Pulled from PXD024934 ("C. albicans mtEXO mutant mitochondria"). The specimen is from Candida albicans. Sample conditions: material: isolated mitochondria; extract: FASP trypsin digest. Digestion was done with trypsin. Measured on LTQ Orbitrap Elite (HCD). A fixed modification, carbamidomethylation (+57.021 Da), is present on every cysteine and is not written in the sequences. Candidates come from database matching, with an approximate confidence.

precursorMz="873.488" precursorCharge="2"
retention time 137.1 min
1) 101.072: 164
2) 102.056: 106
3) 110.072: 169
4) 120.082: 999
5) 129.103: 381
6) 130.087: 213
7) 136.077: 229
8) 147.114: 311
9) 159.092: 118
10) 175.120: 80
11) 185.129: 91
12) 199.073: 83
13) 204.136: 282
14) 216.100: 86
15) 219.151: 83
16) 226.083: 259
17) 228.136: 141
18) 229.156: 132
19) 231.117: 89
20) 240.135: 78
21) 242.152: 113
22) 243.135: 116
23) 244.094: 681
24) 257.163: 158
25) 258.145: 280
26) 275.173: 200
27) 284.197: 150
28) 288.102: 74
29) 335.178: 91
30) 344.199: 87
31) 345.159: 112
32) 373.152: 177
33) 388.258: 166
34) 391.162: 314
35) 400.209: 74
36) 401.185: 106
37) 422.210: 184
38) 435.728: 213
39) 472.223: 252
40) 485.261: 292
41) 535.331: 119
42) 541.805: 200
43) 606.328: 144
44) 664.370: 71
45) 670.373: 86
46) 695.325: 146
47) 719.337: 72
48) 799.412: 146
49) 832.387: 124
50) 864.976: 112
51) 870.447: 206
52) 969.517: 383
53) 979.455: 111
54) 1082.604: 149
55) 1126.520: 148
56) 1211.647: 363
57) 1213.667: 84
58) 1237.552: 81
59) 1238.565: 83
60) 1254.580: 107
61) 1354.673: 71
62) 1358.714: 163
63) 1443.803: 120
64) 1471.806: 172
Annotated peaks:
- 147.114: y1
- 275.173: y2
- 388.258: y3
- 535.331: y4
- 664.370: y5
- 670.373: b7
- 799.412: b8
- 400.209: b8^2
- 870.447: b9
- 435.728: b9^2
- 969.517: b10
- 485.261: b10^2
- 1082.604: b11
- 541.805: b11^2
- 1211.647: b12
- 606.328: b12^2
- 1358.714: b13
- 1471.806: b14
- 129.103: y1-H2O
- 130.087: y1-NH3
- 257.163: y2-H2O
- 258.145: y2-NH3
- 1443.803: a14
- 864.976: parent-NH3^2
- 216.100: int. SQ
- 242.152: int. LQ
- 243.135: int. IE
- 284.197: int. AVI
- 101.072: imm(Q)
- 102.056: imm(E)
- 120.082: imm(F)
Matches:
1. RGSQAAVEAVIEFLQK	99%
Chemical formula: C77H128N22O24
Monoisotopic mass: 1744.9472 Da
Explained intensity: 57%
Bonds covered: 9 of 15
Taxon: Candida albicans
Neutral mass: 1744.961 Da
Order not fixed by the main ion series: R1-V7